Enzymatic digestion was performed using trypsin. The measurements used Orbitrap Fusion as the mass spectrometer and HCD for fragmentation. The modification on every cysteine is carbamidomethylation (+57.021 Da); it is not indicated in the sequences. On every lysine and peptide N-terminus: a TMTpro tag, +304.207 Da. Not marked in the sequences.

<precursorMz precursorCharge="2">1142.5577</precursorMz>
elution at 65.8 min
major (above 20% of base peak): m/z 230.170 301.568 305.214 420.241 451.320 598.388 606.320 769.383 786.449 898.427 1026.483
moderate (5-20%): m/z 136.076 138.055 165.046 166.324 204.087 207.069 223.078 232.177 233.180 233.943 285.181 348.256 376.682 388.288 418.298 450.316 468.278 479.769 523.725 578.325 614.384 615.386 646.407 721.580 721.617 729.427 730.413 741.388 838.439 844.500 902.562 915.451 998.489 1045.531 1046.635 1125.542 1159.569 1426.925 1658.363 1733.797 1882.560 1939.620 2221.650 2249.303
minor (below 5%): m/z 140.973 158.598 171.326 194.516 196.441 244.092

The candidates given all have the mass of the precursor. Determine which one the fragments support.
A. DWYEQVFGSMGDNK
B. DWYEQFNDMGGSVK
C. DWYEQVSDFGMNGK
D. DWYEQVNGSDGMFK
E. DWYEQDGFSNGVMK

The answer is DWYEQVNGSDGMFK, option D.

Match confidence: high, 99%
Peaks accounted for:
136.076: immonium Y
305.214: whole tag
420.241: b1
451.320: y1
578.325: a2
598.388: y2
606.320: b2
729.427: y3
741.388: a3
769.383: b3
786.449: y4
898.427: b4
998.489: a5
1026.483: b5
1045.531: y7
1125.542: b6
1159.569: y8